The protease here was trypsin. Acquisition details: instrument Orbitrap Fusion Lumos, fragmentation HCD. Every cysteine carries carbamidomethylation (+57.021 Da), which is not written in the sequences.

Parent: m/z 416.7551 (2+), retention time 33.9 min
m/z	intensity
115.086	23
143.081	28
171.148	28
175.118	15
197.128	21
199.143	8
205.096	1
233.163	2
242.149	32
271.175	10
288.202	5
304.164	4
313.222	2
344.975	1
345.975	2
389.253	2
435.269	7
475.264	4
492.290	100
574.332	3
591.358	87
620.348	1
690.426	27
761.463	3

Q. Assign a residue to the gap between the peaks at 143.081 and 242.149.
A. Observed difference: 99.068. Matching residue: valine (V). Residue mass: 99.068.

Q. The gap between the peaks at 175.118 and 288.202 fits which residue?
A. The difference is 113.084, which corresponds to leucine or isoleucine (L/I), residue mass 113.084.

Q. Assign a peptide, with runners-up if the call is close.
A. AAVVGFIR [99%]

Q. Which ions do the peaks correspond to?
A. 115.09 = a2, 143.08 = b2, 171.15 = int(VV-CO), 175.12 = y1, 199.14 = int(VV), 205.10 = int(GF), 242.15 = b3, 271.18 = y2-NH3, 288.20 = y2, 304.16 = int(VGF), 435.27 = y3, 475.26 = y4-NH3, 492.29 = y4, 574.33 = y5-NH3, 591.36 = y5, 690.43 = y6, 761.46 = y7